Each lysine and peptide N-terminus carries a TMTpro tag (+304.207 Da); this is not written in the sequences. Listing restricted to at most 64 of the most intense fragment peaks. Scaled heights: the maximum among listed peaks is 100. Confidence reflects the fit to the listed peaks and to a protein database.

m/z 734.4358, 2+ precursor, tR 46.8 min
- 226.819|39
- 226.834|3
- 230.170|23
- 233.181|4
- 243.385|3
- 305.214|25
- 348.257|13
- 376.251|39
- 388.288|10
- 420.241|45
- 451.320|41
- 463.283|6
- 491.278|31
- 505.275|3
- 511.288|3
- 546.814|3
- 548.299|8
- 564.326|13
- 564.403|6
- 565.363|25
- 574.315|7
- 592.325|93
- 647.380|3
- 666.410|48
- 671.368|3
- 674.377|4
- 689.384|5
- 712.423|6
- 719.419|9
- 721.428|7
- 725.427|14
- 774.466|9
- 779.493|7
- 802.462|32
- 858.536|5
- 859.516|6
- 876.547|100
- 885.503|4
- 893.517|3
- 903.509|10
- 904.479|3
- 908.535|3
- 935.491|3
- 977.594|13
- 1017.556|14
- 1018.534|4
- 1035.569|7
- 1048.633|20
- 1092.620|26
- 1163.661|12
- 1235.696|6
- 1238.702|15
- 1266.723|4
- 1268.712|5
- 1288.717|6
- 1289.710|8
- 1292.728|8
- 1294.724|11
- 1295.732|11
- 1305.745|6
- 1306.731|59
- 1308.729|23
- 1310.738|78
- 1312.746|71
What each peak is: y5 at 876.55; b3 at 592.33; y3 at 666.41; b1 at 420.24; y1 at 451.32; b5 at 802.46; b2 at 491.28; cleaved tag at 305.21; y2 at 565.36; y7 at 1048.63; precursor-H2O^2 at 725.43; b7 at 1017.56; y6 at 977.59; a3 at 564.33; b6 at 903.51; a5 at 774.47; y4 at 779.49; b3-H2O at 574.32; a2 at 463.28; y5-NH3 at 859.52; y5-H2O at 858.54; b4 at 689.38; b6-H2O at 885.50; b4-H2O at 671.37
Possible identities:
- N(+0.98)ATPITNK (99%)
Modifications: deamidation on N1 | Chemical formula: C52[13C]14H112N12[15N]4O20 | Monoisotopic mass: 1466.8590 Da | Bonds covered: 7 of 7 | Neutral mass: 1466.857 Da | Stretches of unproven order: none

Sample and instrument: Proteolytic enzyme: trypsin. Instrument: Orbitrap Fusion Lumos.